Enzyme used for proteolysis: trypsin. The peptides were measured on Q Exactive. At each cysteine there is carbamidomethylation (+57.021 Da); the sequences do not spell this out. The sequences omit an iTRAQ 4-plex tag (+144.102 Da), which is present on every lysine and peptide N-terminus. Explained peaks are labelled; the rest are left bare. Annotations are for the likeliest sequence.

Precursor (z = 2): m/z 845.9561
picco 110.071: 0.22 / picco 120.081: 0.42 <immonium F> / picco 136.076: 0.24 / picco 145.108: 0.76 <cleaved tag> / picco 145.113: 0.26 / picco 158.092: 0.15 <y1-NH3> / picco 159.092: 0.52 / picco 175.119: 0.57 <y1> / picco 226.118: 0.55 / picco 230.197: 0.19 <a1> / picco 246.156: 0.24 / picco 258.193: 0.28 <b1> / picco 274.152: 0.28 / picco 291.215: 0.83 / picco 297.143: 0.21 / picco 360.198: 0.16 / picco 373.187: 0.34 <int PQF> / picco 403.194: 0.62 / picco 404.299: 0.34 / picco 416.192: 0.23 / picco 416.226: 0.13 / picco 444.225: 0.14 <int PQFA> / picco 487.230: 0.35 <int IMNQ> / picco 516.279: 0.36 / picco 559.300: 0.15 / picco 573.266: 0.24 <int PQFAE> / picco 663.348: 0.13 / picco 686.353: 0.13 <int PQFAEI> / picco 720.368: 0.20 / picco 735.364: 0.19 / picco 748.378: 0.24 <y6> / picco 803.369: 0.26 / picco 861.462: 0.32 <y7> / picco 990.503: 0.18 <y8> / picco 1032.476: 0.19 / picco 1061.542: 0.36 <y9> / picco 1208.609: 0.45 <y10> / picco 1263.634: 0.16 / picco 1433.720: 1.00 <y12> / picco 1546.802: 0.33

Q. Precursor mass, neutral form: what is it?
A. 1689.898 Da, found by subtracting 1.00728 from the m/z and multiplying the difference by 2.

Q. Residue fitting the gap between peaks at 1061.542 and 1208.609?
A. They sit 147.067 apart, and that matches phenylalanine (F) (residue mass 147.068).

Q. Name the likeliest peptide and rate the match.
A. LPQFAEIMNQISR
P(correct): 99%

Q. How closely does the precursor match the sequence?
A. Compared with the calculated m/z (845.9570), the error amounts to -1.0 ppm.

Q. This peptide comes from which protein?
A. Dynein axonemal heavy chain 8 (Dnah8, Q91XQ0), residues 4058 to 4070.

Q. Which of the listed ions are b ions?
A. b1.